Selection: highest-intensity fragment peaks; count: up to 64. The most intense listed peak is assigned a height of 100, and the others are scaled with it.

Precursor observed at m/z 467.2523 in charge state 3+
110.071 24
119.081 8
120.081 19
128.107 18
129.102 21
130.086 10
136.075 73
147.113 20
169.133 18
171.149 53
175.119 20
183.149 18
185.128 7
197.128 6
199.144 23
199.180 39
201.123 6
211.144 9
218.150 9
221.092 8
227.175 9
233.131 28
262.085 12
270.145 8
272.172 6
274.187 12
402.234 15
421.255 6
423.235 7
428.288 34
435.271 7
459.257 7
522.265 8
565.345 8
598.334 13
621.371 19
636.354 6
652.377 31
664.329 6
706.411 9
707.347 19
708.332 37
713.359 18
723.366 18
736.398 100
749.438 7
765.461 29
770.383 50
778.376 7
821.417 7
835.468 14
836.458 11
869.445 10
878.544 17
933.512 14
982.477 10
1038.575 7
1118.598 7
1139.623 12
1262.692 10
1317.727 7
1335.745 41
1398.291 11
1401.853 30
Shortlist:
1. M[Oxidation]ITC[Carbamidomethyl]LLSHPLAK (99%)
Theoretical neutral mass: 1398.7363 Da
Error: -0.9 ppm
Share of listed intensity explained: 23%
Bond coverage: 9 of 11
Residues whose order the peaks leave open: M1-I2, P9-L10
Peak labels: 428.29 y(4), 652.38 y(6), 765.46 y(7), 233.13 a(2), 110.07 immonium H, 129.10 y(1)-H2O, 147.11 y(1), 878.54 y(8), 1139.62 y(10), 130.09 y(1)-NH3, 218.15 y(2), 565.35 y(5), 1118.60 b(10)-CH4SO, 1038.58 y(9), 197.13 b(2)-CH4SO, 201.12 y(2)-NH3

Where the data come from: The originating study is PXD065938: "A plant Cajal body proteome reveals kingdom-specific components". Sample origin: Nicotiana benthamiana. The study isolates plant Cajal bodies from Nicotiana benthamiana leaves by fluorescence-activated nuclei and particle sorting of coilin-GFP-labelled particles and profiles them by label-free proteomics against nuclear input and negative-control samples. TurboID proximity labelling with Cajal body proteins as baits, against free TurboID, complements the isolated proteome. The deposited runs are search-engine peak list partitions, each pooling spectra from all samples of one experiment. The sample: material: leaf nuclear fractions and isolated Cajal bodies; extract: fluorescence-activated sorted nuclei and particles, crosslink reversed; method: label-free, Orbitrap Exploris 480, top20 HCD; pooled peak list. Digestion protease: trypsin. The software merged each recognised isotope cluster into one peak at charge 1.